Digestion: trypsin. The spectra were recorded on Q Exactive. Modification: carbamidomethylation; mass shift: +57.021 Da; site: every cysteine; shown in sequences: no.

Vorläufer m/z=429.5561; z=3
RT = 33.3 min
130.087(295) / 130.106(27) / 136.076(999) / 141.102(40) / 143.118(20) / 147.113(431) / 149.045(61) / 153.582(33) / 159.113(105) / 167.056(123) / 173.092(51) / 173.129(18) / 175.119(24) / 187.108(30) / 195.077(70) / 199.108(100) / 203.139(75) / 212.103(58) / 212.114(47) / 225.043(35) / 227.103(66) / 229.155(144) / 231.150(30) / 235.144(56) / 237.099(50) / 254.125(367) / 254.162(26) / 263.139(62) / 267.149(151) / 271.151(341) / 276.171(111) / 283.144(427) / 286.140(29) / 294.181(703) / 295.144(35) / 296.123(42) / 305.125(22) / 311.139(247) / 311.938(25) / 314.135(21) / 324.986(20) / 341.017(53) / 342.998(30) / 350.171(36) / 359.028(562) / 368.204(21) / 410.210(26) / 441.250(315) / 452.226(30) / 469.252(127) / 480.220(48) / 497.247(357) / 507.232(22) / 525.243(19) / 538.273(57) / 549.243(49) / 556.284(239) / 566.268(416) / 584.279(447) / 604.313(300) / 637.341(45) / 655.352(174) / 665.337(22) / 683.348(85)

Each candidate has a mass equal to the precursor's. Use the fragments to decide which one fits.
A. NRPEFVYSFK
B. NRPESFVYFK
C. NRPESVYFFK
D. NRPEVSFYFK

The peptide is NRPESVYFFK (C).

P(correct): 99%
Matched peaks: [(147.113, "y1+ +K"), (294.181, "y2+ +F"), (441.250, "y3+ +F"), (604.313, "y4+ +Y"), (271.151, "b2+ +NR"), (368.204, "b3+ +P"), (497.247, "b4+ +E"), (584.279, "b5+ +S"), (683.348, "b6+ +V"), (130.087, "y1-NH3+"), (276.171, "y2-H2O+"), (254.125, "b2-NH3+"), (480.220, "b4-NH3+"), (566.268, "b5-H2O+"), (665.337, "b6-H2O+"), (469.252, "a4+"), (556.284, "a5+"), (655.352, "a6+"), (159.113, "SV-CO internal"), (187.108, "SV internal"), (199.108, "PE-CO internal"), (227.103, "PE internal"), (235.144, "VY-CO internal"), (254.162, "RP internal"), (263.139, "VY internal"), (267.149, "FF-CO internal"), (283.144, "YF-CO internal"), (295.144, "FF internal"), (296.123, "PES-H2O internal"), (311.139, "YF internal"), (314.135, "PES internal"), (350.171, "SVY internal"), (410.210, "VYF internal"), (136.076, "immonium Y")]